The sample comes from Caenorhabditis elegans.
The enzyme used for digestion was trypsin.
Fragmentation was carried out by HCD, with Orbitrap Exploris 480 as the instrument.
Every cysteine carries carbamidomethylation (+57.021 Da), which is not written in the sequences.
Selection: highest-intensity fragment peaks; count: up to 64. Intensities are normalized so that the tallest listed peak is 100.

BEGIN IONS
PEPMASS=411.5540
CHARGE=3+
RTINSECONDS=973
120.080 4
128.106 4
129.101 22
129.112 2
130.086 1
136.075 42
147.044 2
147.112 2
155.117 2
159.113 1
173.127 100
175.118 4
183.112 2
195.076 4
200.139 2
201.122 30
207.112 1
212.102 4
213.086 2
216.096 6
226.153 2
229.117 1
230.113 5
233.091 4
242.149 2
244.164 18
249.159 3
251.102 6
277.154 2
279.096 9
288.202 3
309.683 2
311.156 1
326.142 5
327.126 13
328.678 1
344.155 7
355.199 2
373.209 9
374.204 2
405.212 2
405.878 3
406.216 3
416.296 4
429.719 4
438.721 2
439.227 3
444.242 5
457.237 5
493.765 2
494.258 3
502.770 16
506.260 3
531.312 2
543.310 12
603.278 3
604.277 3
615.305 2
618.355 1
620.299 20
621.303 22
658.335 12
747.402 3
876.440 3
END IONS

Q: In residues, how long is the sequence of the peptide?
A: Residues: 10.

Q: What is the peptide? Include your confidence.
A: DLKEESDKLR, very strong

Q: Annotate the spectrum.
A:
175.118 y1
288.202 y2
416.296 y3
618.355 y5
309.683 y5^2
747.402 y6
374.204 y6^2
876.440 y7
438.721 y7^2
502.770 y8^2
373.209 y9^3
229.117 b2
615.305 b5
200.139 y3-NH3^2
429.719 y7-H2O^2
493.765 y8-H2O^2
494.258 y8-NH3^2
201.122 a2
405.878 parent-NH3^3
129.112 immonium R
406.216 parent-NH3^3 13C